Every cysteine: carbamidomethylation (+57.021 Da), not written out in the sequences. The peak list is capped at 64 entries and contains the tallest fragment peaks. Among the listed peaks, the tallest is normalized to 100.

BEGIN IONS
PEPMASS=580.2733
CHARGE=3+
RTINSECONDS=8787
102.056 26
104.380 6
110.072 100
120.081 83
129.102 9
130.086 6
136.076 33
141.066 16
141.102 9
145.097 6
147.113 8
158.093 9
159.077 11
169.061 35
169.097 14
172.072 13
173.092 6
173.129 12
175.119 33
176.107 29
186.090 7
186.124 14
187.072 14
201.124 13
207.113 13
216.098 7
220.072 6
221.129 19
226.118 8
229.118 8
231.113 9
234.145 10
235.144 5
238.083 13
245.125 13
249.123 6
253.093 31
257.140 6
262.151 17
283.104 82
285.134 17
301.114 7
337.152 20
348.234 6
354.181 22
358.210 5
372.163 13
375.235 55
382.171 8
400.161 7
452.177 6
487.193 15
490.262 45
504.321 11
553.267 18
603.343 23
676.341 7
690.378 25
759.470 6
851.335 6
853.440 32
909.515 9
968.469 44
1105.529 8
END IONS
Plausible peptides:
  EGNVSFHDYSLDLSR 99%
Monoisotopic mass: 1737.7958 Da
Error: +1.3 ppm
Cleavages seen: 11 of 14
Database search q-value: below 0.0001
Order not shown by the fragments: E1-G2, V4-F6
Matched peaks: a1 = 102.06, immonium H = 110.07, immonium F = 120.08, immonium Y = 136.08, y1-NH3 = 158.09, a2 = 159.08, b2-H2O = 169.06, int GN = 172.07, int SL-CO = 173.13, y1 = 175.12, b2 = 187.07, int SL = 201.12, int LD = 229.12, y2-NH3 = 245.13, int HD = 253.09, int FH-CO = 257.14, y2 = 262.15, b3-H2O = 283.10, int FH = 285.13, b3 = 301.11, y3-NH3 = 358.21, int SFH = 372.16, y3 = 375.24, b4-H2O = 382.17, int FHD = 400.16, int SFHD = 487.19, y4 = 490.26, y9(2+) = 553.27, y5 = 603.34, y6 = 690.38, y7 = 853.44, y8 = 968.47, y9 = 1105.53

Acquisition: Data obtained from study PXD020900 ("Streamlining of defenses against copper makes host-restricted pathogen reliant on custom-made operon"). Sample from Bordetella bronchiseptica. Conditions of this sample: material: cells; medium: Stainer-Scholte medium. Protein digestion was performed with trypsin. Measurements were performed with Q Exactive as the instrument.